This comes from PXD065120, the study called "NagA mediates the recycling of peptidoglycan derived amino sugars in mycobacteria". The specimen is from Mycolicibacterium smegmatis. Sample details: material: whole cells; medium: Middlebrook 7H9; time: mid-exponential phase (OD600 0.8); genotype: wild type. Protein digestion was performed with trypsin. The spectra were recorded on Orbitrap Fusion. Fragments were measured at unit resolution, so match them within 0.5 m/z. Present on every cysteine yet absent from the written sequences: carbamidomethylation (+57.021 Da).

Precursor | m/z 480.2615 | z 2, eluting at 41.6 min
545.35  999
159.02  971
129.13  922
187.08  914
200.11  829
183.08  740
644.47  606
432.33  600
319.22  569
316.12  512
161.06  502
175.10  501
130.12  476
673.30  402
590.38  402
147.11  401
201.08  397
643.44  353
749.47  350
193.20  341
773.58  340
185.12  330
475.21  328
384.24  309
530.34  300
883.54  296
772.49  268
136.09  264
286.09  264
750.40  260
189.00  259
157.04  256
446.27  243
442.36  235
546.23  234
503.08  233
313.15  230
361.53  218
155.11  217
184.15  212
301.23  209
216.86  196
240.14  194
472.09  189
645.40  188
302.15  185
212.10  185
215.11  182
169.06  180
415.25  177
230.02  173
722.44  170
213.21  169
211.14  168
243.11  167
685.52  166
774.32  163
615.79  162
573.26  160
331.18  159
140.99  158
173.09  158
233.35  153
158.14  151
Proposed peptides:
#1 DAEVLISGR | 0.90
Elemental formula: C40H70N12O15 | Theoretical neutral mass: 958.5084 Da | Mass error: +0.1 ppm | Intensity explained: 36% | Backbone bonds with an ion: 6 of 8 | Neutral mass: 958.508 Da
Ion assignments: 175.10 = y1, 319.22 = y3, 432.33 = y4, 216.86 = y4^2, 545.35 = y5, 644.47 = y6, 773.58 = y7, 187.08 = b2, 316.12 = b3, 415.25 = b4, 157.04 = y1-H2O, 215.11 = y2-NH3, 301.23 = y3-H2O, 169.06 = b2-H2O, 159.02 = a2, 546.23 = y5 isotope, 645.40 = y6 isotope